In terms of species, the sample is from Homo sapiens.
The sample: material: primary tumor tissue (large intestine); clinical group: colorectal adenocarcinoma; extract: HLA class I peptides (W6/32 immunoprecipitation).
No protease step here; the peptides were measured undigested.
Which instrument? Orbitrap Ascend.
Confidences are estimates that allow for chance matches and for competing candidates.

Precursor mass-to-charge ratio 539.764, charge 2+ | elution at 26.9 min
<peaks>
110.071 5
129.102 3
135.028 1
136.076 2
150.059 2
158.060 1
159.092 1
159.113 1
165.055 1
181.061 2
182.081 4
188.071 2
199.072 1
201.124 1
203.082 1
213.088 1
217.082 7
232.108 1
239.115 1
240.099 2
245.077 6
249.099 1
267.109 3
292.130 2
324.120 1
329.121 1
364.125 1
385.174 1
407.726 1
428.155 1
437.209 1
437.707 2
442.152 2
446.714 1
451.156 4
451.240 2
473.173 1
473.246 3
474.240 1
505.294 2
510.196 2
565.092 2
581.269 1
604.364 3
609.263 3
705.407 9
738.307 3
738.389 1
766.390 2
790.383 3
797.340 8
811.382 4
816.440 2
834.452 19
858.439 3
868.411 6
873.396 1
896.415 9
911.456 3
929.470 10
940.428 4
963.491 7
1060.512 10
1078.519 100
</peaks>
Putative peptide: DEETVRKAM
Conf.: firm
Next best: none found
PTMs: none
Share of listed intensity explained: 60%
Cleavages seen: 7 of 8
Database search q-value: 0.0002
Observed mass: 1077.513 Da
Order taken from the database: R6-K7
Assigned peaks:
m/z 150.059: y1
m/z 217.082: a2
m/z 245.077: b2
m/z 473.246: y8-H2O++
m/z 505.294: y4
m/z 604.364: y5
m/z 705.407: y6
m/z 816.440: y7-H2O
m/z 834.452: y7
m/z 858.439: b7
m/z 911.456: b8-H2O
m/z 929.470: b8
m/z 963.491: y8
m/z 1078.519: p